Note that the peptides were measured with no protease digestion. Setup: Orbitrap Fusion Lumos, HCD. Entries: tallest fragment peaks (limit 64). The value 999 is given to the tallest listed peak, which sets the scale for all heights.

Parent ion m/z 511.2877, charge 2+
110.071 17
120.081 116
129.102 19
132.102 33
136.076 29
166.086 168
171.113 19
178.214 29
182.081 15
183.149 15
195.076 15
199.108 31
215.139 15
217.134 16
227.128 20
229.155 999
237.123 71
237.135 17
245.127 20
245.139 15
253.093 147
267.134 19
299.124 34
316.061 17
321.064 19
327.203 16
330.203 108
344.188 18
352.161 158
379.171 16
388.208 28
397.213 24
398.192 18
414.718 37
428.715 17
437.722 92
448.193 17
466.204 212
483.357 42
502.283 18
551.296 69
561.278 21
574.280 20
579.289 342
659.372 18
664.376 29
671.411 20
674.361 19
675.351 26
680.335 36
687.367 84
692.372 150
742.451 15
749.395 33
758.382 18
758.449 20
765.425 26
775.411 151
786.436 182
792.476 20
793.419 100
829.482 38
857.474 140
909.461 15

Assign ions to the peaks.
immonium H: 110.071
y1: 132.102
internal-TP-CO: 171.113
internal-TP: 199.108
internal-IT: 215.139
y2: 229.155
internal-HV: 237.135
b2: 253.093
internal-VNL: 327.203
y3: 330.203
b3: 352.161
b7-H2O²⁺: 388.208
b7²⁺: 397.213
b4-H2O: 448.193
b4: 466.204
parent-H2O²⁺: 502.283
a5: 551.296
b5-H2O: 561.278
b5: 579.289
a6: 664.376
b6-H2O: 674.361
b6-NH3: 675.351
b6: 692.372
a7: 765.425
b7-H2O: 775.411
b7: 793.419

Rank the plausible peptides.
DHVNLITPL
Match confidence: confident
Other possibilities: none found